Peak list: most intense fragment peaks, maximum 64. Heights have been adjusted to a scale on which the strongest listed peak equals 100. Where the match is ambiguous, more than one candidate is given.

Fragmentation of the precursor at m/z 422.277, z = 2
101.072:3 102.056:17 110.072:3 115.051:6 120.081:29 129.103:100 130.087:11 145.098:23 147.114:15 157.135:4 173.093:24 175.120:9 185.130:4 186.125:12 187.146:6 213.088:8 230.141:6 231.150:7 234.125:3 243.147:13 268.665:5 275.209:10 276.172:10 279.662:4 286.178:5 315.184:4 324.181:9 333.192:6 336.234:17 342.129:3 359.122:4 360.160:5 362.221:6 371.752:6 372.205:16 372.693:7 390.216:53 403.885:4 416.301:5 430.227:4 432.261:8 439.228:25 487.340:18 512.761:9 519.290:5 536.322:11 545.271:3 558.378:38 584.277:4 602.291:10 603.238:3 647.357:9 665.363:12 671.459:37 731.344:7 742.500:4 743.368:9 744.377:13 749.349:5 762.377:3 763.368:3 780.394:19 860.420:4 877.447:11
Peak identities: y1 at 175.120, y3 at 416.301, y4 at 487.340, y5 at 558.378, y6 at 671.459, y6 2+ at 336.234, y7 at 742.500, y7 2+ at 371.752, b2 at 173.093, b3 at 286.178, a2 at 145.098
Best match: TALAALKR
How sure: 99%
Elemental formula: C37H70N12O10
Calculated monoisotopic mass: 842.5338 Da
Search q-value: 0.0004
From protein: Spore protein YkvP/CgeB glycosyl transferase-like domain-containing protein (C3Y92_11330, A0A4P6HNY7)
Protein positions: 496-503
Neutral mass: 842.539 Da
Order taken from the database: L6-K7

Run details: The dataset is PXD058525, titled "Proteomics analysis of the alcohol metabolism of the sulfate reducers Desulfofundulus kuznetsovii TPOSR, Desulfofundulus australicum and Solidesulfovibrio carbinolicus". Recorded for this sample: material: cells; genotype: wild type; treatment: electron donor: ethanol; dose: 20 mM; medium: sulfate basal medium with cobalt and vitamin B12; time: mid-exponential phase. Proteolytic enzyme: trypsin. Spectra were recorded on Orbitrap Exploris 480 using HCD fragmentation.